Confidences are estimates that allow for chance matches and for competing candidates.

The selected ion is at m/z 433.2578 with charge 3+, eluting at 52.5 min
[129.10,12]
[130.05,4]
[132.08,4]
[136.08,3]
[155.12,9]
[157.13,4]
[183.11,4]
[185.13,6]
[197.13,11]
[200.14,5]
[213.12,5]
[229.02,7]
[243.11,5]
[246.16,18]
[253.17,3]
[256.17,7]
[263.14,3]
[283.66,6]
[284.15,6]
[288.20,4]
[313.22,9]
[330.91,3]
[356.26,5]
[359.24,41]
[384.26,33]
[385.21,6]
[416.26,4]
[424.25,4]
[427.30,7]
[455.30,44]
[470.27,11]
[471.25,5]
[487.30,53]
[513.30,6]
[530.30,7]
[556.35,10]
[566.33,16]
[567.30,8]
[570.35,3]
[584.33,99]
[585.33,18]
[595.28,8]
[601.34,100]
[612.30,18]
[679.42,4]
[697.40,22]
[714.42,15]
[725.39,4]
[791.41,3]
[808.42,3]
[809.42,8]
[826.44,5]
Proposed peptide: KALAAELNQLRA
P(correct): 99%
Chemical formula: C56H100N18O17 | Calculated monoisotopic mass: 1296.7514 Da | Share of listed intensity explained: 76% | Source protein: Glial fibrillary acidic protein (GFAP, P14136) | Measured neutral mass: 1296.752 Da
Fragment annotation: 157.13 -> internal AL-CO; 183.11 -> b2-NH3; 185.13 -> internal AL; 200.14 -> b2; 243.11 -> internal NQ; 246.16 -> y2; 256.17 -> internal ALA; 313.22 -> b3; 356.26 -> a4; 359.24 -> y3; 384.26 -> b4; 385.21 -> internal LAAE; 427.30 -> a5; 455.30 -> b5; 487.30 -> y4; 556.35 -> a6; 566.33 -> b6-H2O; 584.33 -> b6; 585.33 -> y11^2; 601.34 -> y5; 679.42 -> b7-H2O; 697.40 -> y6-NH3; 714.42 -> y6; 826.44 -> y7-NH3

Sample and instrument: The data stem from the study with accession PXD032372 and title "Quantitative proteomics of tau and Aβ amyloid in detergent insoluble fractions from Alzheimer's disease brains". The sample under study is from Homo sapiens. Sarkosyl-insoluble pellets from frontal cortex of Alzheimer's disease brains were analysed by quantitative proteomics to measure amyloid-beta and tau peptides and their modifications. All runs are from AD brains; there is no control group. Sample details: material: frontal cortex; clinical group: Alzheimer's disease. Digestion was done with Lys-N. Run on Orbitrap Eclipse, fragmented with HCD.